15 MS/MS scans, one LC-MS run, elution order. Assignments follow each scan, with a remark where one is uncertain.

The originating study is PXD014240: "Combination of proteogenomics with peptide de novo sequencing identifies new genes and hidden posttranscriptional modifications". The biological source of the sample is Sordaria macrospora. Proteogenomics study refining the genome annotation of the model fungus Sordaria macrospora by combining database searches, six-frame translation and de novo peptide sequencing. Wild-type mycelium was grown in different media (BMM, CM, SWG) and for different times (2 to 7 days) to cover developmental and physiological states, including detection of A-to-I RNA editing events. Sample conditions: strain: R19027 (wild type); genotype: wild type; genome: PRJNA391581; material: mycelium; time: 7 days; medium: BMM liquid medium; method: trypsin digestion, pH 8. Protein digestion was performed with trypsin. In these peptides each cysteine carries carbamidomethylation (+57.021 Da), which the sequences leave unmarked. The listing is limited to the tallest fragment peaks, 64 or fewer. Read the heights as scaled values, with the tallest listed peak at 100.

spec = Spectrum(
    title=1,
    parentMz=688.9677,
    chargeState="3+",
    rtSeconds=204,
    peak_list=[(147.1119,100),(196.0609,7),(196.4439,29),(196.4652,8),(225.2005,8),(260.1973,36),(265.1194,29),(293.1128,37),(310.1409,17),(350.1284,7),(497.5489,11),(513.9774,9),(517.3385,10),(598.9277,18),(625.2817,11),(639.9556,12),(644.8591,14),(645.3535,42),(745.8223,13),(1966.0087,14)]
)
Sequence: none found

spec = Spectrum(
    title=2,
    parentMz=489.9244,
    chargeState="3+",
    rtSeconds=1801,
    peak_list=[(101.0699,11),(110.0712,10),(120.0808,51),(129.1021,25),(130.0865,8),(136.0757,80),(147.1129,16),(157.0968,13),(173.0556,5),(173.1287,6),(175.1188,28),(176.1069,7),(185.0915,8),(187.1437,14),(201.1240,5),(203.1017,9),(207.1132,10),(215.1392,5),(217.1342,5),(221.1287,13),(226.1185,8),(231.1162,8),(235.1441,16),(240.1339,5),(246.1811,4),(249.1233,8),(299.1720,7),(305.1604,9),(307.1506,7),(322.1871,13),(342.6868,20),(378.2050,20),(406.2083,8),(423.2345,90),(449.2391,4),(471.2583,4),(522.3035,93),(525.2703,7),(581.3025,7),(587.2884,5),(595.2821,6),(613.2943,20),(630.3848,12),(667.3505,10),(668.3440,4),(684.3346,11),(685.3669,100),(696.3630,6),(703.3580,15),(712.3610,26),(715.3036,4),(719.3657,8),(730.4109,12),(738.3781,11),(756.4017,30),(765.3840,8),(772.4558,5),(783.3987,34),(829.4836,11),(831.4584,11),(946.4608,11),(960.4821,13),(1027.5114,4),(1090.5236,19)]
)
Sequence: no confident match

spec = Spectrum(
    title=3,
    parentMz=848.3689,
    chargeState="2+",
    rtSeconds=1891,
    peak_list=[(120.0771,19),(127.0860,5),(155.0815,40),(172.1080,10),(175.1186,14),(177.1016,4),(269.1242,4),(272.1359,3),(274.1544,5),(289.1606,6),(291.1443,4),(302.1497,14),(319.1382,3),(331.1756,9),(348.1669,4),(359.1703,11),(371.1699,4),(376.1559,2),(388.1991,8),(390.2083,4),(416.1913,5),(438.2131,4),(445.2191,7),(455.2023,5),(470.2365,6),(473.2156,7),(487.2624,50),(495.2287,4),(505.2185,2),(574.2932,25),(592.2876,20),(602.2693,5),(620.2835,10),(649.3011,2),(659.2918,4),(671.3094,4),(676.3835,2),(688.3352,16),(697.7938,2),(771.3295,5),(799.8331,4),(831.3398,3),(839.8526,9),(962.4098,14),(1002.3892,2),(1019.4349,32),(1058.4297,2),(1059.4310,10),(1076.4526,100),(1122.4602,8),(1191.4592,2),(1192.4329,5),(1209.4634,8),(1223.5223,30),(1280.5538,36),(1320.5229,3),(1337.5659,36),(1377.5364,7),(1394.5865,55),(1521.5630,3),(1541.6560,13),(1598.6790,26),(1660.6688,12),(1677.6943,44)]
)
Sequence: no peptide assigned

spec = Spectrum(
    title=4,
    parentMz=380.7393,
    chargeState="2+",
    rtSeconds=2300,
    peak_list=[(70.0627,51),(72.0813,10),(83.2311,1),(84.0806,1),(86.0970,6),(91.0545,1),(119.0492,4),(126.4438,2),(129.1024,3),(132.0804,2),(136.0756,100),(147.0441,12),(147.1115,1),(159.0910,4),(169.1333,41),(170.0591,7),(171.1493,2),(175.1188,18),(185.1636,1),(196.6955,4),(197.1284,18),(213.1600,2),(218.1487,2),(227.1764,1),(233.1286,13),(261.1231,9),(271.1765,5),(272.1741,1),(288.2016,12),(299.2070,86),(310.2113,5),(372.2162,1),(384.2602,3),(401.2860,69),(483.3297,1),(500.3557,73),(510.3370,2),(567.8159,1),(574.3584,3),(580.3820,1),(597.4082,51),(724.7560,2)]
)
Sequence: not identified

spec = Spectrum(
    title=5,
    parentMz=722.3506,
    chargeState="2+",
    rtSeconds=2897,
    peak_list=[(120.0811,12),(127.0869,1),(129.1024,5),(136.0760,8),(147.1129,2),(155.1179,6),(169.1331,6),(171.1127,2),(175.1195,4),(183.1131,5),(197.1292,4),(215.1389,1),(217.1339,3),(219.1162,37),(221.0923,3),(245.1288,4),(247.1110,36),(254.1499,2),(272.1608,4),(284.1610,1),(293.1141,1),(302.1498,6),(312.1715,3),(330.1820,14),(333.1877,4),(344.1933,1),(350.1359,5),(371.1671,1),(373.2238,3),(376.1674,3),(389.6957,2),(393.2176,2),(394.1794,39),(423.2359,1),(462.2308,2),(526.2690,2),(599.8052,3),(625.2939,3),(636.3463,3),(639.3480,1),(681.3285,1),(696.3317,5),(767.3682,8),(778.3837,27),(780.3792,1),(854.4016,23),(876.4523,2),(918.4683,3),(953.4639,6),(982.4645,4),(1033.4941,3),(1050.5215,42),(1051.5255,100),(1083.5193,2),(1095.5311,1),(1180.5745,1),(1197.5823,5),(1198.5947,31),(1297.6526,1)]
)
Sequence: none found

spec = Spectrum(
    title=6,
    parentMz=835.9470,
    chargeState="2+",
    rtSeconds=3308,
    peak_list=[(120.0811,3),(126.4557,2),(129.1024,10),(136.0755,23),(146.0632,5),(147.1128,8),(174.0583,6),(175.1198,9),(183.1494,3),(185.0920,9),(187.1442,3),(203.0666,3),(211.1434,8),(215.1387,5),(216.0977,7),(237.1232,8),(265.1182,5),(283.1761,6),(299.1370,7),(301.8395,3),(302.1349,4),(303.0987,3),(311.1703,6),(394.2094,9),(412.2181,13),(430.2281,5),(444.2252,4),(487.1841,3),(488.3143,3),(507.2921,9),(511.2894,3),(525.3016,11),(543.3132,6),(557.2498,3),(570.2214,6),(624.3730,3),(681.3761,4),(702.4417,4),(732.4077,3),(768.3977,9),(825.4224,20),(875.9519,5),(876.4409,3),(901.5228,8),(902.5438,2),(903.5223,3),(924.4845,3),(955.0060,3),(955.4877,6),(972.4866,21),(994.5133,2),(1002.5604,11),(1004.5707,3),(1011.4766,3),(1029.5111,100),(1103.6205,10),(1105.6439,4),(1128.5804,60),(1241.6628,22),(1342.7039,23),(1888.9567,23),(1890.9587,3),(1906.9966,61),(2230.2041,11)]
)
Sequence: none found

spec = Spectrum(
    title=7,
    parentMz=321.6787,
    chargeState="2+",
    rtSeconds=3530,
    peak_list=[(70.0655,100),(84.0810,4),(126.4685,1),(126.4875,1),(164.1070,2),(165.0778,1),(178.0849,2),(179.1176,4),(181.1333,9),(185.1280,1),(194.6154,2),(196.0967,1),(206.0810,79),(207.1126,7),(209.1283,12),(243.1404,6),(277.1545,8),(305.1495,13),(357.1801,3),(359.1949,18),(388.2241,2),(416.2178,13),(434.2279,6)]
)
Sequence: none found

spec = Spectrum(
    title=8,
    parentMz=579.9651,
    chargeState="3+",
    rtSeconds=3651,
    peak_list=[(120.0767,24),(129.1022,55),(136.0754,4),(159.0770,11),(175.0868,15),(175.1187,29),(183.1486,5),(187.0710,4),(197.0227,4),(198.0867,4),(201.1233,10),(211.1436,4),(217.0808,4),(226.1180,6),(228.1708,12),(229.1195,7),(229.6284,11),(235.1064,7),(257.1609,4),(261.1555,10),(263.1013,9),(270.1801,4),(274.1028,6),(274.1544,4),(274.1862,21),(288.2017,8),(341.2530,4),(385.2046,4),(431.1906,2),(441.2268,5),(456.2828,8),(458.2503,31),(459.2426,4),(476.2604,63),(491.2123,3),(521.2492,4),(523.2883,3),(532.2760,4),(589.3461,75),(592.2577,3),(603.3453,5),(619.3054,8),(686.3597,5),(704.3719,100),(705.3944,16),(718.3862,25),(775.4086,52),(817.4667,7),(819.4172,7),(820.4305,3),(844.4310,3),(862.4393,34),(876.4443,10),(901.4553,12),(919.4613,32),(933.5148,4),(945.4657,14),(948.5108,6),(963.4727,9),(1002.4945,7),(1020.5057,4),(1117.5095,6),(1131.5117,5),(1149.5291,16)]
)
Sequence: no reliable match

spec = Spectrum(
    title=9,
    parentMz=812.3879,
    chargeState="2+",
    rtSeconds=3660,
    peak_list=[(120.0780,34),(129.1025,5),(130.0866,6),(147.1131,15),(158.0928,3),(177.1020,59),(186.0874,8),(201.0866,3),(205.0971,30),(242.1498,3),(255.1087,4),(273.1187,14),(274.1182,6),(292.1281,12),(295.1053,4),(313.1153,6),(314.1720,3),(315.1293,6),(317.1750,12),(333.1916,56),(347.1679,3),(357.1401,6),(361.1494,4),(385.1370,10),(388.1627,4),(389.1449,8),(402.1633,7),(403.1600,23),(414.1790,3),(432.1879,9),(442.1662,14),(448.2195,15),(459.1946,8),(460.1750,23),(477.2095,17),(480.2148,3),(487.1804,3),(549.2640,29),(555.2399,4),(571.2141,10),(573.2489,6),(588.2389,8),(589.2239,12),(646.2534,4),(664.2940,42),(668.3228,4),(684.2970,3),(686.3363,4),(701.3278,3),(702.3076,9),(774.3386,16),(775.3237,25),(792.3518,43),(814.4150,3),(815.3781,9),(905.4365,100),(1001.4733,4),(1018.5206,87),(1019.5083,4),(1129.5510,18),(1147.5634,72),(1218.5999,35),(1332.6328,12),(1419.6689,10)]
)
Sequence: no reliable match

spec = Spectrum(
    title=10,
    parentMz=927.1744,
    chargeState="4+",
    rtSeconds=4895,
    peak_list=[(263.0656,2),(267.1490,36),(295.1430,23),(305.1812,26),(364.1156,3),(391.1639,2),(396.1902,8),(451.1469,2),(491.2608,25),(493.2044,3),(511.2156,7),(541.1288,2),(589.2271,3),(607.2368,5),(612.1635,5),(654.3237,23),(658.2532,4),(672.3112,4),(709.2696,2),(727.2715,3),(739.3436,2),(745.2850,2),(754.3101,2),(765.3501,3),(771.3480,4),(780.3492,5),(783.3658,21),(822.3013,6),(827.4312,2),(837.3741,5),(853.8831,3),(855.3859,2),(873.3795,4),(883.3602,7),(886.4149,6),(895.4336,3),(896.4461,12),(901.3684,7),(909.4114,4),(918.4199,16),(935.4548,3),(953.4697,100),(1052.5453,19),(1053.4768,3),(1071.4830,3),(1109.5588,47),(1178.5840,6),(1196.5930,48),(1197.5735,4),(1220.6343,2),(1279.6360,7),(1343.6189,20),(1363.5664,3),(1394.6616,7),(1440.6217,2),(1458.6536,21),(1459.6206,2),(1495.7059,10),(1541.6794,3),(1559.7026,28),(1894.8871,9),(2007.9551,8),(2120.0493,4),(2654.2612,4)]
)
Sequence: unassigned
A peptide near this m/z would explain some peaks: FFTDM(+15.99)SGVGLEYWGTK [z=2] - b2 295.1430, y3 305.1812, b3 396.1902, y4 491.2608, b4 511.2156, y5 654.3237, b5 658.2532, b6 745.2850, y6 783.3658, y7 896.4461, y8 953.4697, y9 1052.5453, b10 1071.4830, y10 1109.5588, y11 1196.5930, y13 1458.6536, y14 1559.7026

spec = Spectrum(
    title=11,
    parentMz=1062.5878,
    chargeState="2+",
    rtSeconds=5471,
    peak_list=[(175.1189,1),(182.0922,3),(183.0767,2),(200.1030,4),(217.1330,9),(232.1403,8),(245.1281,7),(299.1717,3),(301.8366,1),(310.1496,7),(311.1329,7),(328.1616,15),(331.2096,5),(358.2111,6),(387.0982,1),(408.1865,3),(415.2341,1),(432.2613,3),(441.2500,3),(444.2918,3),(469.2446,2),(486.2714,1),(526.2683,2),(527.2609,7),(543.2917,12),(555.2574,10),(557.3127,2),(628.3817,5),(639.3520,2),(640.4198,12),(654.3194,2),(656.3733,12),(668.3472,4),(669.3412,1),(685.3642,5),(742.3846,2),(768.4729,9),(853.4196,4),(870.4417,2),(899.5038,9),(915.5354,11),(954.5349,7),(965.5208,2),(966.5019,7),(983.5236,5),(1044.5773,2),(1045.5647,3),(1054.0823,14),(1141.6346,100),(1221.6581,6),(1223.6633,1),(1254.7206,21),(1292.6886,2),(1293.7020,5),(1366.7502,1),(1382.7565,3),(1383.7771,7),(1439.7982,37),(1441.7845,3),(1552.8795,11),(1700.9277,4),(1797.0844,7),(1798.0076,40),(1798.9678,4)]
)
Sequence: APIQEWVRVRFGAGVPWR
Probability correct: 25%
Fragment assignments:
- y1, 175.1189
- y4, 557.3127
- y6-NH3, 668.3472
- y6, 685.3642
- y7, 742.3846
- b17-H2O++, 966.5019
- y9, 1045.5647
- precursor-NH3++, 1054.0823
- b11, 1382.7565
- b12, 1439.7982

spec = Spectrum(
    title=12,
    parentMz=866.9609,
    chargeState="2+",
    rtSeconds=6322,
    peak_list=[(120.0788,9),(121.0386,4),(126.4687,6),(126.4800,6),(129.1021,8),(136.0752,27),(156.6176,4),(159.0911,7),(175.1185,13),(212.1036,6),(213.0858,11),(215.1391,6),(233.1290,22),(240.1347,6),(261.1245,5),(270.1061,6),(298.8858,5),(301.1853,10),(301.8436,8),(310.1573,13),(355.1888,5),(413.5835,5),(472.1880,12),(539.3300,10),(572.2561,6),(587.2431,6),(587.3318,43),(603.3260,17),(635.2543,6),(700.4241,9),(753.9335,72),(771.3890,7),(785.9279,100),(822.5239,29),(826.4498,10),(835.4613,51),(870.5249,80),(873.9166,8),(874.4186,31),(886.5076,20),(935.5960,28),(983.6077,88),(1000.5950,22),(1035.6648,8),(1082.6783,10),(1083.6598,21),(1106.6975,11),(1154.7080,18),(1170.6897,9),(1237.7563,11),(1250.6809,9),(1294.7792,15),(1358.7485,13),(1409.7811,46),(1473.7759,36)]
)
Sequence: unidentified

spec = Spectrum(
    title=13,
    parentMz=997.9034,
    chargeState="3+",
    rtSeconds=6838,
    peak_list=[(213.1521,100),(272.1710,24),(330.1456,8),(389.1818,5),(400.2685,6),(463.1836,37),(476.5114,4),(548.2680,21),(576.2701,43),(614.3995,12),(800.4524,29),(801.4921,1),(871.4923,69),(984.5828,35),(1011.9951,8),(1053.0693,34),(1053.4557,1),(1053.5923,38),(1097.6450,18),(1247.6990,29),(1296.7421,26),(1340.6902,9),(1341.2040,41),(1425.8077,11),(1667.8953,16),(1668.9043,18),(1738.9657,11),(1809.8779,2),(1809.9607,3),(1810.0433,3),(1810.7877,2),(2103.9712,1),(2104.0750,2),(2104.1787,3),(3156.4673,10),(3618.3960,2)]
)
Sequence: unidentified

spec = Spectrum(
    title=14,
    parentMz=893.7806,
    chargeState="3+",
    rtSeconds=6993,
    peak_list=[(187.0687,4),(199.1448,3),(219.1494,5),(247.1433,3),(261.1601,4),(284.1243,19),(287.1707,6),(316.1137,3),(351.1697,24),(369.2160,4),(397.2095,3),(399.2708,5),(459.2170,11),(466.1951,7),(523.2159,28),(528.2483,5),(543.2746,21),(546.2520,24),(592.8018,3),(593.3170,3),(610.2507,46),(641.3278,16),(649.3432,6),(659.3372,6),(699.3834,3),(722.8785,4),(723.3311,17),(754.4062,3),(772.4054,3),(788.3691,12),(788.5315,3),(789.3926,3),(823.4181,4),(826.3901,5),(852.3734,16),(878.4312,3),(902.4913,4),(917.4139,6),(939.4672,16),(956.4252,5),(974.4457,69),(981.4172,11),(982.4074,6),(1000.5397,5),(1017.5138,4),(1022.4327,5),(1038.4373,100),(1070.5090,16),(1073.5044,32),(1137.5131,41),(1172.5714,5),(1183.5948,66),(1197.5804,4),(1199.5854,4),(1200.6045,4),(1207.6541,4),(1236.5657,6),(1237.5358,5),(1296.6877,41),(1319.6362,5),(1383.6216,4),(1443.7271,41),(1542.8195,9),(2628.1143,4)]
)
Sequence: none found

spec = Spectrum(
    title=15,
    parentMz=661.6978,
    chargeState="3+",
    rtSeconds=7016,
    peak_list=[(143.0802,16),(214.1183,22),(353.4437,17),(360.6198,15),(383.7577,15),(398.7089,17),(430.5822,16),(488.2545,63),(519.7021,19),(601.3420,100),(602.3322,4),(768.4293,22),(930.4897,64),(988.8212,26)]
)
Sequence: AAAITNLGDLIDTLLQQGR
Probability correct: 90%
Modified residues: none | Calculated monoisotopic mass: 1982.0797 Da | Backbone bonds with an ion: 5 of 18 | Source protein: DUF2428 domain-containing protein (SMACR_12872, A0A8S8ZKR4) | Species: Sordaria macrospora | Stretches of unproven order: I4-I11, D12-L14, Q16-R19
Fragment assignments:
- b2, 143.0802
- b3, 214.1183
- y4, 488.2545
- y5, 601.3420
- y8, 930.4897